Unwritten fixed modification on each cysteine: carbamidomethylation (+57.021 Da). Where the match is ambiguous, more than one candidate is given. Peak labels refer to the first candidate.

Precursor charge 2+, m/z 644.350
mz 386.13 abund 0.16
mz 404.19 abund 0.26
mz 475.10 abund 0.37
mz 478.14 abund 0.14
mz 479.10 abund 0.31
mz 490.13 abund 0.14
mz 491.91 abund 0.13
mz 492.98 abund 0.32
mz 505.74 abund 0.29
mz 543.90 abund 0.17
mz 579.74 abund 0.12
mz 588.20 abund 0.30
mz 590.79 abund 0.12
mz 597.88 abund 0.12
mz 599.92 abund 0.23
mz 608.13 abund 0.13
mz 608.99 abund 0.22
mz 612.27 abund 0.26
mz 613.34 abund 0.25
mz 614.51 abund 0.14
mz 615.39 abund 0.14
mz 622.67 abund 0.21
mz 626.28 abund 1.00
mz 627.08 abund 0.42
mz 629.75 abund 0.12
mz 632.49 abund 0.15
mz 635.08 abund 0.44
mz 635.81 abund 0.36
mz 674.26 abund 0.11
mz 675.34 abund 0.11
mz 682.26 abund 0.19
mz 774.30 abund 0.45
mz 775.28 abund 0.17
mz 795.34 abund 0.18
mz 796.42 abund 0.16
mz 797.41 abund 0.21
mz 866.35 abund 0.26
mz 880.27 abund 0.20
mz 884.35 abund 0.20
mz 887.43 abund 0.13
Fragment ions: 386.13 y3-H2O, 404.19 y3, 475.10 y4, 579.74 y10^2, 588.20 y5, 635.08 prec-H2O^2, 682.26 b6-H2O, 774.30 y6, 775.28 y6+i, 795.34 b7-H2O, 866.35 b8-H2O, 884.35 b8, 887.43 y7
Rank 1: EALSLWLAEQK, near certain
Modified residues: none; Molecular formula: C59H94N14O18; Theoretical neutral mass: 1286.6871 Da; Protein: Uncharacterized protein YebG (yebG, P0ACZ1); Residues: 55-65; Order taken from the database: A2-S4, E9-K11

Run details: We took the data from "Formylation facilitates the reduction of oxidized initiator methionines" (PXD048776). The sample analysed here came from Escherichia coli. Experimental condition: method: C18 nanoLC, Orbitrap Fusion Lumos, positive mode, DDA CID. Cleaved with trypsin. Fragmentation method: CID. Expect fragment mass errors of up to 0.5 m/z.